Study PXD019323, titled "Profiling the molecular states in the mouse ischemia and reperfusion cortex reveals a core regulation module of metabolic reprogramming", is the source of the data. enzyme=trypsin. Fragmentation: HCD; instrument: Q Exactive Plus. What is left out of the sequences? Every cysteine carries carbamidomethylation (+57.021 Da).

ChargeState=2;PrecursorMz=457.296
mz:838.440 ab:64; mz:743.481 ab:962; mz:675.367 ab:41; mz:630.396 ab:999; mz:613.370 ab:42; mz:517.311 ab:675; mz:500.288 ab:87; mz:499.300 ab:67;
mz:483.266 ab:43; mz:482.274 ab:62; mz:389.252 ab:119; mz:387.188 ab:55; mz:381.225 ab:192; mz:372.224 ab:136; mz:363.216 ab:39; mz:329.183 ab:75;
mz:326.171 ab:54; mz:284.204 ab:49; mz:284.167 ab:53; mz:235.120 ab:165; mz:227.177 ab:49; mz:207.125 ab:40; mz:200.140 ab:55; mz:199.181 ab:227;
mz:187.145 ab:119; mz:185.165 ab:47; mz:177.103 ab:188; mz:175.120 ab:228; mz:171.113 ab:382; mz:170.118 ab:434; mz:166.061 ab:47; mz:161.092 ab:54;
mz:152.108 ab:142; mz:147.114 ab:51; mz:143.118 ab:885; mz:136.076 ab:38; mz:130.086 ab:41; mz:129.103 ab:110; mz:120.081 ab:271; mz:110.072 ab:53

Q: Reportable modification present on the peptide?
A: Yes, the following: hydroxyisobutyrylation on K6.

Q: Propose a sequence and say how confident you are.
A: AVIIQK[hydroxyisobutyryl]R 90%

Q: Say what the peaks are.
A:
m/z 175.120: y1 +R
m/z 389.252: y2 +K[hydroxyisobutyryl]
m/z 517.311: y3 +Q
m/z 630.396: y4 +I
m/z 743.481: y5 +I
m/z 171.113: b2 +AV
m/z 372.224: y2-NH3
m/z 499.300: y3-H2O
m/z 500.288: y3-NH3
m/z 613.370: y4-NH3
m/z 143.118: a2
m/z 199.181: int(II-CO)
m/z 227.177: int(II)

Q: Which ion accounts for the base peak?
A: m/z 630.396 is identified as y4, representing the last 4 residues (IQKR), charge 1+.